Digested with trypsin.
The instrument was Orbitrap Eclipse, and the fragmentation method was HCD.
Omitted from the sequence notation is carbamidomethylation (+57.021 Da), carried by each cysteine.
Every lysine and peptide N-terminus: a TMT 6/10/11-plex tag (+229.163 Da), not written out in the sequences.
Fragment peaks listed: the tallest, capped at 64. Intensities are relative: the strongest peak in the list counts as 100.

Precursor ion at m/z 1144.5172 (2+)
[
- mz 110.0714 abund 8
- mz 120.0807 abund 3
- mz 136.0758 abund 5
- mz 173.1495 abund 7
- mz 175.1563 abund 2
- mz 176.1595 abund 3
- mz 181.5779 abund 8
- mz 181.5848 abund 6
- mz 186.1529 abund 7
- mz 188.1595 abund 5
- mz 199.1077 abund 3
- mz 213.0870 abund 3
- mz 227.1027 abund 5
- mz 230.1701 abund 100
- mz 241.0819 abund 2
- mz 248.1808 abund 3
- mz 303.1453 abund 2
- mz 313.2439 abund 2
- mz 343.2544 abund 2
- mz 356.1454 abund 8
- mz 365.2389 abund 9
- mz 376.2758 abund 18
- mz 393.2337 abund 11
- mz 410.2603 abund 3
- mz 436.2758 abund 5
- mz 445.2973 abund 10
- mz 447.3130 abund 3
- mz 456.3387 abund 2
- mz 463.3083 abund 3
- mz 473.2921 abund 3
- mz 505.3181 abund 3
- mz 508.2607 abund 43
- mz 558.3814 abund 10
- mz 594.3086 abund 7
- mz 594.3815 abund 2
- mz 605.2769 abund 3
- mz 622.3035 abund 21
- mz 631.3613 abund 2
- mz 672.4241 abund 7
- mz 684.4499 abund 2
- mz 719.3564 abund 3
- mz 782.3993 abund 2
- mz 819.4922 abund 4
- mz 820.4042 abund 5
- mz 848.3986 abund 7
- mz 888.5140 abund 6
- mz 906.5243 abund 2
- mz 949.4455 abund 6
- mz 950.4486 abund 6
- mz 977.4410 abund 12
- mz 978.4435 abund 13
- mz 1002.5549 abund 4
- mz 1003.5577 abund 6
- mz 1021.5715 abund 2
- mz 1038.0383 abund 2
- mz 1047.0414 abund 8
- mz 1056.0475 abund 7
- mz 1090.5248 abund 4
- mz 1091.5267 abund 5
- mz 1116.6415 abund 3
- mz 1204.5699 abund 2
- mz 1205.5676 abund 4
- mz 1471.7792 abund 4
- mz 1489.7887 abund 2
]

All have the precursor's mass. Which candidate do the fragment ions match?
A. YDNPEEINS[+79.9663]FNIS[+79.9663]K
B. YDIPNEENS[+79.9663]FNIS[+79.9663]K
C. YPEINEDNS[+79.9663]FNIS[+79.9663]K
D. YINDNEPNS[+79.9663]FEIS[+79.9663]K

YDNPEEINS[+79.9663]FNIS[+79.9663]K, choice A.

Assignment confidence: secure
Annotated peaks: y1 +K 376.2758, b1 +Y 393.2337, b2 +D 508.2607, b3 +N 622.3035, b4 +P 719.3564, b5 +E 848.3986, b6 +E 977.4410, b7 +I 1090.5248, b8 +N 1204.5699, y2-H3PO4 445.2973, y3-H3PO4 558.3814, y4-H3PO4 672.4241, y5-H3PO4 819.4922, b3-NH3 605.2769, a1 365.2389, a3 594.3086, a5 820.4042, a6 949.4455, PEE internal 356.1454, immonium F 120.0807, immonium Y 136.0758, intact tag 230.1701, a6+i 950.4486, b6+i 978.4435, b7+i 1091.5267